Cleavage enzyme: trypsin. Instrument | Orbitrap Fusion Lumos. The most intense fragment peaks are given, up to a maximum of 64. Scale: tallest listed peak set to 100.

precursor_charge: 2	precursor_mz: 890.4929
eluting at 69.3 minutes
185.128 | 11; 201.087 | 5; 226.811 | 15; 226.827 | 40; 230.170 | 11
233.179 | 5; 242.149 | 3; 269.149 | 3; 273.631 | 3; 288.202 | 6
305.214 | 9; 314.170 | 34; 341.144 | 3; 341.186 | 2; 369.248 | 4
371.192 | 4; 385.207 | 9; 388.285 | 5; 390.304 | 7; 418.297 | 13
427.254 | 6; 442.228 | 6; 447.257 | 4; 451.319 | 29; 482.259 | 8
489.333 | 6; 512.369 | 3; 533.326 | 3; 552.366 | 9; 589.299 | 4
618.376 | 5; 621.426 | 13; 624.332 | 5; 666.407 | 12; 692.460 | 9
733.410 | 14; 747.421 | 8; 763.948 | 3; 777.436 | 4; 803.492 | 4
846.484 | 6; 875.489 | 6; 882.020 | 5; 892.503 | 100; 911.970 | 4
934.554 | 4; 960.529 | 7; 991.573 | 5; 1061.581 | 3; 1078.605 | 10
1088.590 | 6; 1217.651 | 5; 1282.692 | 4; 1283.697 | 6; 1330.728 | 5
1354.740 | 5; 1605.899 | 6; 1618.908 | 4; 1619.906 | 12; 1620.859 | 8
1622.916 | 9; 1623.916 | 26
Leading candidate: IAELAGFSVPENTK[+304.2071] 99%
Modifications: a TMTpro tag on K14
Monoisotopic mass: 1778.9739 Da
Bonds covered: 10 of 13
Stretches of unproven order: I1-A2, G6-F7, P10-E11
Marked peaks: 451.319 y1; 552.366 y2; 666.407 y3; 892.503 y5; 991.573 y6; 1078.605 y7; 1282.692 y9; 185.128 b2; 314.170 b3; 427.254 b4; 777.436 y4-H2O; 1061.581 y7-NH3; 242.149 int. LAG; 341.144 int. PEN; 371.192 int. ELAG; 385.207 int. AELA; 305.214 intact tag; 1283.697 y9 13C